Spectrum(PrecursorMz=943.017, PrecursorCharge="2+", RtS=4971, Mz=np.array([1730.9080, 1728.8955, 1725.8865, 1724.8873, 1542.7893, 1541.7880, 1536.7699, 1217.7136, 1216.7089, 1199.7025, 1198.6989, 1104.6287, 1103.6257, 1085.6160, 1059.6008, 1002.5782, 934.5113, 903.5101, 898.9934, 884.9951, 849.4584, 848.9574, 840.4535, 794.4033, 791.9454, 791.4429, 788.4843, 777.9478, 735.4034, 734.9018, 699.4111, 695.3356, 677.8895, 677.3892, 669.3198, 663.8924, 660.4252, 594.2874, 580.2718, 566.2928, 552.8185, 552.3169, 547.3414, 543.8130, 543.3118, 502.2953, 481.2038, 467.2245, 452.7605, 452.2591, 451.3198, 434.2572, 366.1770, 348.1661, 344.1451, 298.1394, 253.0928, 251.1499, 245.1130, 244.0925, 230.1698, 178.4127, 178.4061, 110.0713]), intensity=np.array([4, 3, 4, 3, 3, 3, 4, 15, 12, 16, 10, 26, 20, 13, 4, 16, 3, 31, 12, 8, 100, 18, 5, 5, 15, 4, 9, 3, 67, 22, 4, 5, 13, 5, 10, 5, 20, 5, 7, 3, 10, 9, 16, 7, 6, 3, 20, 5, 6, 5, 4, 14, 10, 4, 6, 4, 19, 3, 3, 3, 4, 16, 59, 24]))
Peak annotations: 903.5101 b5; 1104.6287 b7 isotope; 110.0713 H immonium; 734.9018 b10++; 481.2038 internal HDLD; 1103.6257 b7; 660.4252 b3; 848.9574 b12++; 1002.5782 b6; 547.3414 b2; 1217.7136 b8 isotope; 434.2572 b1; 1085.6160 b7-H2O; 1216.7089 b8; 669.3198 y6; 1198.6989 b8-H2O; 366.1770 internal LHD; 788.4843 b4; 344.1451 internal DLD; 677.3892 b9++; 467.2245 internal TLHD; 791.4429 b11++
Peptide call: [TMTpro]-EIIQDVTLHDLDVA - confident, 99%
Modifications: a TMTpro tag on the N-terminus
Chemical formula: C77[13C]7H138N18[15N]2O28
Cleavages seen: 12 of 13
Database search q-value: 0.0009
Source protein: RuvB-like 1 (RUVBL1, Q9Y265)
Residues: 233-246
Precursor neutral mass: 1884.019 Da
Order not fixed by the main ion series: V13-A14

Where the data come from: The analysed material came from Homo sapiens. Experimental condition: strain: HCT116; material: cell lysate; extract: soluble fraction after 48-58 °C heat gradient; multiplexed treatments: water control, O-acetyl-ADP-ribose, ADP-ribose, nicotinamide, NAD, AMP (1 mM each). The digest was prepared with trypsin. The measurements used Orbitrap Fusion Lumos as the mass spectrometer and HCD for fragmentation.